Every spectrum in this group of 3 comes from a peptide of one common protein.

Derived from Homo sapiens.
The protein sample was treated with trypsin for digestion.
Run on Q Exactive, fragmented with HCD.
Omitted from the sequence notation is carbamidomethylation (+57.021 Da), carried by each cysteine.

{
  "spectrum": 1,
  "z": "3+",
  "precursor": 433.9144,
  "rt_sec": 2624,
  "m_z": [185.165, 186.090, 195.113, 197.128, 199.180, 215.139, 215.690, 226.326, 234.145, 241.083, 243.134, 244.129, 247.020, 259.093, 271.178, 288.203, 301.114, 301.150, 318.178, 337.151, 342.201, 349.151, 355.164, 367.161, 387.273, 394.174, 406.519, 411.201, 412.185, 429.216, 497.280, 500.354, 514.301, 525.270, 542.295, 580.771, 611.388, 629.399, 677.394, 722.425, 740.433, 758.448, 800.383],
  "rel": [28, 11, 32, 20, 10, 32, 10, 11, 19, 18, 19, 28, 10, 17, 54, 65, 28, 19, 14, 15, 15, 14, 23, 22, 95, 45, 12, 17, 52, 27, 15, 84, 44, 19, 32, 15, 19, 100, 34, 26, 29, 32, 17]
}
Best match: KDGQIEQ(+0.98)LVLR [secure]
Assigned peaks: 288.203 [y2 +LR], 387.273 [y3 +V], 500.354 [y4 +L], 629.399 [y5 +Q(+0.98)], 758.448 [y6 +E], 244.129 [b2 +KD], 301.150 [b3 +G], 429.216 [b4 +Q], 542.295 [b5 +I], 800.383 [b7 +EQ(+0.98)], 271.178 [y2-17], 740.433 [y6-18], 411.201 [b4-18], 412.185 [b4-17], 525.270 [b5-17], 514.301 [a5], 186.090 [int(GQ)], 215.139 [int(IE-28)], 241.083 [int(EQ(+0.98)-18)], 243.134 [int(IE)], 259.093 [int(EQ(+0.98))], 301.114 [int(DGQ)], 342.201 [int(Q(+0.98)LV)]

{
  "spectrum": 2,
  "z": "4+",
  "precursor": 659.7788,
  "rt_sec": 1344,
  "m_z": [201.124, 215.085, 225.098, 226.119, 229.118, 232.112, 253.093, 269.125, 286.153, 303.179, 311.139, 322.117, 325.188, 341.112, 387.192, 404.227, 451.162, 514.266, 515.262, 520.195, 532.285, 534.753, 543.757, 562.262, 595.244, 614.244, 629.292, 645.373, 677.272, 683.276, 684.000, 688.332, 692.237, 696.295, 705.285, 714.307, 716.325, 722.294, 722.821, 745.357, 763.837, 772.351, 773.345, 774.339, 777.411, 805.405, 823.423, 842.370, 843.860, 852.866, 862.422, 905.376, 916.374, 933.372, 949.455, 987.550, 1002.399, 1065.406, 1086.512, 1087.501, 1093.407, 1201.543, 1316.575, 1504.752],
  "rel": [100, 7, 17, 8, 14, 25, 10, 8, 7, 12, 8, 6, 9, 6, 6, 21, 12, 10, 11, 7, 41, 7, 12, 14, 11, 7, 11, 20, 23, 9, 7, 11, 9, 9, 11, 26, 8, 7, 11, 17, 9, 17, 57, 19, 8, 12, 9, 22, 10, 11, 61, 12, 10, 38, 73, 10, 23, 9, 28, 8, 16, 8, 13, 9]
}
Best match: DLERDSGCCVQN(+0.98)DHSGCIQTQR [probable]; else DLERDSGCCVQ(+0.98)NDHSGCIQTQR [outside chance]
Assigned peaks for the leading candidate: 303.179 [y2 +QR], 404.227 [y3 +T], 532.285 [y4 +Q], 645.373 [y5 +I], 805.405 [y6 +C], 862.422 [y7 +G], 949.455 [y8 +S], 1086.512 [y9 +H], 543.757 [y9(2+)], 1201.543 [y10 +D], 1316.575 [y11 +N(+0.98)], 722.821 [y12(2+) +Q], 772.351 [y13(2+) +V], 229.118 [b2 +DL], 514.266 [b4 +ER], 629.292 [b5 +D], 716.325 [b6 +S], 773.345 [b7 +G], 933.372 [b8 +C], 1093.407 [b9 +C], 286.153 [y2-17], 515.262 [y4-17], 534.753 [y9-18(2+)], 714.307 [y12-17(2+)], 763.837 [y13-17(2+)], 843.860 [y14-17(2+)], 201.124 [a2], 688.332 [a6], 905.376 [a8], 1065.406 [a9], 225.098 [int(HS)], 253.093 [int(DH)]

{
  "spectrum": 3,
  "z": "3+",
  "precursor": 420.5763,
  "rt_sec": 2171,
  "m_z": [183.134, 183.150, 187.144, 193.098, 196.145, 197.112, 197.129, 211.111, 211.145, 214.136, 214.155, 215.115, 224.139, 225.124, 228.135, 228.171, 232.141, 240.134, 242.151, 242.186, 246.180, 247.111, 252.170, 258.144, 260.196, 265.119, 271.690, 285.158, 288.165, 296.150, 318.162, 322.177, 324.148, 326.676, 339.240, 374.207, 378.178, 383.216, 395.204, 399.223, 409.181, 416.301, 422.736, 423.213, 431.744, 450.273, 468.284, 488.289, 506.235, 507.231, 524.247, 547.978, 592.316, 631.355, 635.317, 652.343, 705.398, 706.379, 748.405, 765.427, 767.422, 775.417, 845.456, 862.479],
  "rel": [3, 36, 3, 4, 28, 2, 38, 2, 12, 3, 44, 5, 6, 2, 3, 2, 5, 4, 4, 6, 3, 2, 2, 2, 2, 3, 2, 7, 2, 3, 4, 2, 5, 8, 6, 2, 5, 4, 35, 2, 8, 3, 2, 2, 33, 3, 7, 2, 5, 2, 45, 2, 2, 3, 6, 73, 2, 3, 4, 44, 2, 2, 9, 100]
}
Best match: GVQIPLKEYGR [secure]
Assigned peaks: 232.141 [y2 +GR], 395.204 [y3 +Y], 524.247 [y4 +E], 652.343 [y5 +K], 326.676 [y5(2+)], 765.427 [y6 +L], 383.216 [y6(2+)], 862.479 [y7 +P], 431.744 [y7(2+)], 488.289 [y8(2+) +I], 285.158 [b3 +GVQ], 215.115 [y2-17], 378.178 [y3-17], 506.235 [y4-18], 635.317 [y5-17], 318.162 [y5-17(2+)], 748.405 [y6-17], 845.456 [y7-17], 422.736 [y7-18(2+)], 183.150 [int(IP-28)], 211.145 [int(IP)], 214.155 [int(QI-28)], 228.135 [int(VQ)], 240.134 [int(KE-18)], 242.151 [int(QI)], 242.186 [int(LK)], 258.144 [int(KE)], 339.240 [int(PLK)], 468.284 [int(PLKE)]

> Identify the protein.
Inactive rhomboid protein 2 (RHBDF2, Q6PJF5).

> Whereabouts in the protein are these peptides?
GVQIPLKEYGR (331-341), KDGQIEQLVLR (479-489), DLERDSGCCVQNDHSGCIQTQR (492-513).

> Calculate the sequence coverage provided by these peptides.
The covered part amounts to 44 of 856 residues (5%).